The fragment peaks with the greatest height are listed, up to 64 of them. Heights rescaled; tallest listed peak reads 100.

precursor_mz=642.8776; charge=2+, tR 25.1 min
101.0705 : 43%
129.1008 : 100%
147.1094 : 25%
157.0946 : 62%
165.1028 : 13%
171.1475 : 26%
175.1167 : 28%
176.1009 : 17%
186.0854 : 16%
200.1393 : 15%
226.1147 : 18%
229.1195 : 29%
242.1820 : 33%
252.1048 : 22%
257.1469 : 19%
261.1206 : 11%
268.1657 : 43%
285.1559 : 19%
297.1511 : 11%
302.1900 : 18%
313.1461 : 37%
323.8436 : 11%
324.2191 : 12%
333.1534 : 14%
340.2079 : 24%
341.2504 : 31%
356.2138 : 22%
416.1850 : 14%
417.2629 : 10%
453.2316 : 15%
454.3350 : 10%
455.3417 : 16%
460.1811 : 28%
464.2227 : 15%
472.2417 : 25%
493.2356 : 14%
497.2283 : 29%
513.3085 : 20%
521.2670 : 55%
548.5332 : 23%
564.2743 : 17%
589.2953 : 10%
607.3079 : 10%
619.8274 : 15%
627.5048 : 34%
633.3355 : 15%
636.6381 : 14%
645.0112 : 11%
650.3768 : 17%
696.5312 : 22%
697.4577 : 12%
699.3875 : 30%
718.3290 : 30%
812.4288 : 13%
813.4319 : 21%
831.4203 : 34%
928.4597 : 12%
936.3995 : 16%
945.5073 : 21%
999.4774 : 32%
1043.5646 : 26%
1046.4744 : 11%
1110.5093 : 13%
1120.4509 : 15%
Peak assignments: 175.12 (y1) | 242.18 (b2) | 324.22 (b3-NH3) | 341.25 (b3) | 454.34 (b4) | 589.30 (y5) | 718.33 (y6) | 831.42 (y7) | 1043.56 (y9)
Candidates:
* KLVIIEGDLER, probability 0.90
PTMs: none | Calculated monoisotopic mass: 1283.7449 Da | Explained intensity: 15% | Bonds covered: 6 of 10 | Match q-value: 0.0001 | Organism: Homo sapiens | Measured neutral mass: 1283.741 Da

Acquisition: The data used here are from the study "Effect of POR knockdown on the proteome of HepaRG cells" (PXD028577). The biological source of the sample is Homo sapiens. Conditions of this sample: strain: HepaRG; material: differentiated HepaRG cells. Enzyme used for proteolysis: trypsin. Measured on 6550 iFunnel Q-TOF LC/MS.